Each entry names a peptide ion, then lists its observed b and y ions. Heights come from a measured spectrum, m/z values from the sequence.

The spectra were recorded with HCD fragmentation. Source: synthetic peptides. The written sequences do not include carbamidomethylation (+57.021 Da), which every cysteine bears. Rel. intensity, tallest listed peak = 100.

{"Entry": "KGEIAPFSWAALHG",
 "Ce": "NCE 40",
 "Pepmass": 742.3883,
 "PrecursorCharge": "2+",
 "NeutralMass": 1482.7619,
 "msms": [[186.124,8,"b(2)"],[213.098,100,"y(2)"],[315.166,18,"b(3)"],[326.182,14,"y(3)"],[371.188,3,"y(7) 2+"],[397.219,11,"y(4)"],[428.250,7,"b(4)"],[468.257,9,"y(5)"],[499.287,13,"b(5)"],[596.340,1,"b(6)"],[654.336,3,"y(6)"],[741.368,4,"y(7)"],[743.409,4,"b(7)"],[830.441,8,"b(8)"],[888.436,2,"y(8)"],[985.489,6,"y(9)"],[1016.520,3,"b(9)"],[1056.526,2,"y(10)"],[1087.557,2,"b(10)"],[1158.594,2,"b(11)"]]}

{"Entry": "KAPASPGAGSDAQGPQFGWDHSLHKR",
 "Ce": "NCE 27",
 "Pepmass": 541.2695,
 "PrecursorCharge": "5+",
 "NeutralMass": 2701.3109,
 "msms": [[175.119,6,"y(1)"],[200.139,5,"b(2)"],[276.661,4,"b(6) 2+"],[303.214,1,"y(2)"],[305.171,10,"b(7) 2+"],[320.698,1,"y(5) 2+"],[340.690,10,"b(8) 2+"],[360.190,1,"y(8) 3+"],[368.229,7,"b(4)"],[369.201,4,"b(9) 2+"],[389.228,8,"y(6) 2+"],[412.717,2,"b(10) 2+"],[428.220,2,"y(10) 3+"],[440.273,3,"y(3)"],[446.741,2,"y(7) 2+"],[455.261,39,"b(5)"],[470.230,7,"b(11) 2+"],[503.257,37,"y(12) 3+"],[505.749,7,"b(12) 2+"],[522.264,22,"y(13) 3+"],[539.781,5,"y(8) 2+"],[553.357,1,"y(4)"],[564.950,7,"y(14) 3+"],[568.291,38,"y(9) 2+"],[588.629,4,"y(15) 3+"],[598.289,3,"b(14) 2+"],[609.336,39,"b(7)"],[626.971,3,"y(16) 3+"],[640.389,4,"y(5)"],[641.826,53,"y(10) 2+"],[655.982,1,"y(17) 3+"],[674.989,4,"y(18) 3+"],[680.373,11,"b(8)"],[698.668,2,"y(19) 3+"],[705.855,12,"y(11) 2+"],[717.675,6,"y(20) 3+"],[750.026,6,"y(21) 3+"],[754.381,53,"y(12) 2+"],[777.448,7,"y(6)"],[782.892,100,"y(13) 2+"],[784.379,11,"b(17) 2+"],[846.921,12,"y(14) 2+"],[882.440,8,"y(15) 2+"],[892.475,3,"y(7)"],[939.453,4,"b(11)"],[939.953,4,"y(16) 2+"],[1011.980,2,"y(18) 2+"],[1135.576,3,"y(9)"],[1282.644,1,"y(10)"]]}

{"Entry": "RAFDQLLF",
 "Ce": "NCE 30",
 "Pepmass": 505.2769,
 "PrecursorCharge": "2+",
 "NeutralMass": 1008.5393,
 "msms": [[166.086,40,"y(1)"],[279.170,14,"y(2)"],[309.653,8,"b(5) 2+"],[366.195,2,"b(6) 2+"],[375.214,1,"b(3)"],[422.737,1,"b(7) 2+"],[490.241,13,"b(4)"],[618.299,64,"b(5)"],[731.383,100,"b(6)"],[844.468,33,"b(7)"]]}

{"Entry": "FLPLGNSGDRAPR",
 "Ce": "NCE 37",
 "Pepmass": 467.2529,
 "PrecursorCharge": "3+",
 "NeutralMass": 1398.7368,
 "msms": [[175.119,17,"y(1)"],[250.159,23,"y(4) 2+"],[261.160,6,"b(2)"],[272.172,9,"y(2)"],[336.183,2,"y(6) 2+"],[343.209,10,"y(3)"],[379.699,4,"y(7) 2+"],[436.720,5,"y(8) 2+"],[465.231,92,"y(9) 2+"],[499.310,12,"y(4)"],[521.773,100,"y(10) 2+"],[570.299,90,"y(11) 2+"],[626.841,2,"y(12) 2+"],[929.455,3,"y(9)"]]}